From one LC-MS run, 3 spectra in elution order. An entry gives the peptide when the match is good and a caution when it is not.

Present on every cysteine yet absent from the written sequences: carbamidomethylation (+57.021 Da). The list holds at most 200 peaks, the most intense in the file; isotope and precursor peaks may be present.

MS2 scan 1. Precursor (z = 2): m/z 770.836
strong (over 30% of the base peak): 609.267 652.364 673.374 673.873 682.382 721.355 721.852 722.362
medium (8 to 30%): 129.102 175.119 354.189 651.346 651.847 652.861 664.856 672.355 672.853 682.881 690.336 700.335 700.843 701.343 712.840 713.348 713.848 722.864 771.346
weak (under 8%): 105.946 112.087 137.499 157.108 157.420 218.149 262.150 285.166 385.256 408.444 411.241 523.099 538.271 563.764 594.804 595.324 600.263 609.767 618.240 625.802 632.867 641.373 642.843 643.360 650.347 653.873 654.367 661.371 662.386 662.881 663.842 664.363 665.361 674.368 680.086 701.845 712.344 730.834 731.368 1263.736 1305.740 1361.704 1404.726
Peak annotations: none
Peptide candidates: not identified

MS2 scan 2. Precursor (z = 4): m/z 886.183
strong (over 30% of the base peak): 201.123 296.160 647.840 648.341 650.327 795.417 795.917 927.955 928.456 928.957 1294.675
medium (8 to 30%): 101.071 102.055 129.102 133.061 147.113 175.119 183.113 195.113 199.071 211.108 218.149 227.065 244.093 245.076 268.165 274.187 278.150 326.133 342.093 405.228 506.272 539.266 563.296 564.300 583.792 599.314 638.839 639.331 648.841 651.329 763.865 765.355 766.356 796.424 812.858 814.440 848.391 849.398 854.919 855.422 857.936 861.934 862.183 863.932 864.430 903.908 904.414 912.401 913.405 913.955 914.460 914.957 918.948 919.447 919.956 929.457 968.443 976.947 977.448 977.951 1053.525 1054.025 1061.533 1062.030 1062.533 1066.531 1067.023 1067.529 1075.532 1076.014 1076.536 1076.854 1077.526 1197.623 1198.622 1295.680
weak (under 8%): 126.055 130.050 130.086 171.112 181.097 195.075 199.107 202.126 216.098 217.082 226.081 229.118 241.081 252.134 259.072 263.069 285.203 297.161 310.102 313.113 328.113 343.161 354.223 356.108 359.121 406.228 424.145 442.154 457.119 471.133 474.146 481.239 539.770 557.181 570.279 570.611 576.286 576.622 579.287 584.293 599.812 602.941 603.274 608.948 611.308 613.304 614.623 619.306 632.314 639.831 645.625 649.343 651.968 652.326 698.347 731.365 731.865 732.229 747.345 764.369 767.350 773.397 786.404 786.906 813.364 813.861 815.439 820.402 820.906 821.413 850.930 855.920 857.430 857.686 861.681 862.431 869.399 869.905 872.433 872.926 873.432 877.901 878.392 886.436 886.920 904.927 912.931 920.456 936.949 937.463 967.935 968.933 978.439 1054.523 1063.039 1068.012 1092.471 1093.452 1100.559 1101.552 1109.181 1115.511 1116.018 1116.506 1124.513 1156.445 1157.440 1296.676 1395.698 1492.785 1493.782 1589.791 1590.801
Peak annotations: none
Peptide candidates: no confident match

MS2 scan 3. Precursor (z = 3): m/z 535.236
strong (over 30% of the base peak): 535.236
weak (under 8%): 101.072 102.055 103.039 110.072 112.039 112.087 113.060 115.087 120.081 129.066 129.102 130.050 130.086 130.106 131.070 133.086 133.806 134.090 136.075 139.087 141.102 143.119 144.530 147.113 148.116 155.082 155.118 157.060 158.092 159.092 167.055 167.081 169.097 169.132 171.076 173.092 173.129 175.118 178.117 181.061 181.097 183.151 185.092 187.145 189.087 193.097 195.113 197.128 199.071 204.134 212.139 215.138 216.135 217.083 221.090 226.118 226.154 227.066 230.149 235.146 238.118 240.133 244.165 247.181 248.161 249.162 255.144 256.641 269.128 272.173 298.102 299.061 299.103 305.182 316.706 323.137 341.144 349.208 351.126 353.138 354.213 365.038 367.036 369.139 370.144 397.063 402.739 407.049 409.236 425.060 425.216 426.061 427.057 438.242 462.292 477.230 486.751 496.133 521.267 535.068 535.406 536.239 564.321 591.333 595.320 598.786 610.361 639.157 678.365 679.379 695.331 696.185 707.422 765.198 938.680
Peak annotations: none
Peptide candidates: none found

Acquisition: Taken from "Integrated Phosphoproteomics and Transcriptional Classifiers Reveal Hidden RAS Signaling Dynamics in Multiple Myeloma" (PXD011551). Organism of origin: Homo sapiens. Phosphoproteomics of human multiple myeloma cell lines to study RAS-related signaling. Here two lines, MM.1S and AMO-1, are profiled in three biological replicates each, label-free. The sample: health: multiple myeloma; strain: AMO-1; extract: phosphopeptide enrichment (Fe3+-IMAC). enzyme=trypsin. Spectra were recorded on Q Exactive Plus using HCD fragmentation.